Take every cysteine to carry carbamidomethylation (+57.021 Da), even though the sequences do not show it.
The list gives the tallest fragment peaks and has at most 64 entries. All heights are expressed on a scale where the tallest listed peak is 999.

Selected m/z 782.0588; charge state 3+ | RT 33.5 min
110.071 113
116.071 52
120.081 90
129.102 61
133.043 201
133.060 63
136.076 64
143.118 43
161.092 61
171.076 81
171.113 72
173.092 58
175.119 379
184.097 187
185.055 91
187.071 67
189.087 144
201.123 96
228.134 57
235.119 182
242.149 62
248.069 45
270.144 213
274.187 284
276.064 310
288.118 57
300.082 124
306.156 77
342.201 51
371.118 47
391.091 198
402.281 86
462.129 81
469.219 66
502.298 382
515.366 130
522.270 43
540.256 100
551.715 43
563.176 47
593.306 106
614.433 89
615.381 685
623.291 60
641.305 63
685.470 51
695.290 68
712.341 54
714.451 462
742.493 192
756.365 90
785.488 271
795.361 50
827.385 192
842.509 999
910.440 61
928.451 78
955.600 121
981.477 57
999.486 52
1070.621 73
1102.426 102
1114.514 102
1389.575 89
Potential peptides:
#1 STVPHAYATADCDLGAVLK[+100.0160]VR (prob. 99%)
Mods: succinylation on K19; Error: +0.7 ppm; Bonds covered: 16 of 20; From protein: Pyruvate dehydrogenase protein X component, mitochondrial (Pdhx, Q8BKZ9); Position in protein: 296-316; Protein's organism: Mus musculus; Measured neutral mass: 2343.155 Da; Order taken from the database: S1-T2, V3-H5, A8-T9
Peak assignments: y1 = 175.119, y2 = 274.187, y3 = 502.298, y4 = 615.381, y5 = 714.451, y6 = 785.488, y7 = 842.509, y8 = 955.600, y9 = 1070.621, b2 = 189.087, b5 = 522.270, b6 = 593.306, b7 = 756.365, b9 = 928.451, b10 = 999.486, b11 = 1114.514, b13 = 1389.575, b13^2+ = 695.290, b2-H2O = 171.076, b3-H2O = 270.144, b9-H2O = 910.440, b10-H2O = 981.477, a2 = 161.092, int(LG-CO) = 143.118, int(LG) = 171.113, int(AT) = 173.092, int(AD) = 187.071, int(TV) = 201.123, int(GAV) = 228.134, int(PH) = 235.119, int(LGA) = 242.149, int(DC-CO) = 248.069, int(DC) = 276.064, int(TAD) = 288.118, int(PHA) = 306.156, int(LK[+100.0160]) = 342.201, int(DCD) = 391.091, int(ADCD) = 462.129, int(PHAY) = 469.219, int(PHAYA) = 540.256, int(PHAYAT) = 641.305, immonium H = 110.071, immonium C(cam) = 133.043, immonium Y = 136.076

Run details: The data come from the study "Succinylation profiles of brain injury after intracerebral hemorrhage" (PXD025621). Organism of origin: Mus musculus. Experimental condition: strain: C57BL/6; material: brain tissue; treatment: sham (saline injection); time: 3 days after surgery; extract: succinyllysine-enriched peptides. Proteins were proteolysed with trypsin. The spectra come from Q Exactive HF, and fragmentation was by HCD.